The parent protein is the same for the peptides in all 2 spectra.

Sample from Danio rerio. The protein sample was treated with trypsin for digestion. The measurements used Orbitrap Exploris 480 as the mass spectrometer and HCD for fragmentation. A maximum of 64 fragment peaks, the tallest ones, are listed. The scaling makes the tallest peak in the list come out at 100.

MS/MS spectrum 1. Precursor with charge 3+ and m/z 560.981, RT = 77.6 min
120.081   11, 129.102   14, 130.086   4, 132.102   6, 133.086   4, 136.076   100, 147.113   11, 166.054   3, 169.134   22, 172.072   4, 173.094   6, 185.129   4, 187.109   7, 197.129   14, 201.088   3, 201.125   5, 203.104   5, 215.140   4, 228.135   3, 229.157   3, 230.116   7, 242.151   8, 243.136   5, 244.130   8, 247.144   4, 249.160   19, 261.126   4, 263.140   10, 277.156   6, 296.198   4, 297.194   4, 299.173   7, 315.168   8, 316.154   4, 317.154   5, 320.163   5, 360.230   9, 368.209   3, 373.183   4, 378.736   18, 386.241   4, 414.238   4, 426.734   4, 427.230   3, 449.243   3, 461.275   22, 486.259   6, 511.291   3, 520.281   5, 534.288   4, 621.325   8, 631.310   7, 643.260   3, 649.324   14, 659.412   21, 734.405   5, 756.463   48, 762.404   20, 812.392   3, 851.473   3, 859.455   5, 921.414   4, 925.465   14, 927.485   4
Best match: YLDKELYPVVTGGVK
How sure: 0.99
Explained peaks:
y1-H2O 129.102
y1-NH3 130.086
imm(Y) 136.076
y1 147.113
internal-PV-CO 169.134
internal-PV 197.129
internal-VT 201.125
internal-EL-CO 215.140
y2-NH3 229.157
internal-EL 243.136
internal-DK 244.130
a2 249.160
internal-YP 261.126
b2 277.156
internal-PVV 296.198
internal-VTGG 315.168
b5-H2O(2+) 316.154
y4 360.230
y8(2+) 378.736
y5 461.275
internal-LDKE 486.259
internal-PVVTGG 511.291
b4 520.281
a5 621.325
b5-H2O 631.310
b5 649.324
y7 659.412
y8 756.463
b6 762.404
b7 925.465

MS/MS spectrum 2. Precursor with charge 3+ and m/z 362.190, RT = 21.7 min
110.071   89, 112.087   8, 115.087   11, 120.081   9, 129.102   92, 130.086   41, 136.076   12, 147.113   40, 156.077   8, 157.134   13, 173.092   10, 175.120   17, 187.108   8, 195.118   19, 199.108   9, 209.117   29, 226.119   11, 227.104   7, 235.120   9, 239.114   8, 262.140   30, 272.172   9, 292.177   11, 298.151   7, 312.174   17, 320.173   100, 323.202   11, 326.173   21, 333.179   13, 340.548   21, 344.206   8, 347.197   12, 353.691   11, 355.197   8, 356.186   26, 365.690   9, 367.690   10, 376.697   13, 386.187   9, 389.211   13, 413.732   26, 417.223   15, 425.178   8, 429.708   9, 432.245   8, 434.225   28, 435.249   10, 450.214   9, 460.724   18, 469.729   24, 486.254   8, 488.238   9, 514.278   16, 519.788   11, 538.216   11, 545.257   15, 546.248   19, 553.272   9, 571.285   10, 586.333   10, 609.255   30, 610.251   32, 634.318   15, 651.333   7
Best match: RYPPHTADK
How sure: 0.99
Explained peaks:
imm(H) 110.071
imm(R-NH3) 112.087
y1-H2O 129.102
y1-NH3 130.086
imm(Y) 136.076
y1 147.113
internal-TA 173.092
b3(2+) 209.117
internal-PH 235.120
internal-HT 239.114
y2 262.140
a2 292.177
b2 320.173
b5(2+) 326.173
y3 333.179
p-H2O(3+) 356.186
b6-H2O(2+) 367.690
b6(2+) 376.697
b3 417.223
internal-HTAD 425.178
y4 434.225
b8-H2O(2+) 460.724
b8(2+) 469.729
b4 514.278
y5-H2O 553.272
y5 571.285
b5-NH3 634.318
b5 651.333

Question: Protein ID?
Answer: Aldehyde dehydrogenase family 3 member A2b isoform X1 (aldh3a2b, A0AC58I8M7).

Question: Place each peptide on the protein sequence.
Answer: YLDKELYPVVTGGVK (157-171), RYPPHTADK (442-450).

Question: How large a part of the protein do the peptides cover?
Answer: Coverage by residue: 24 of 490 (5%).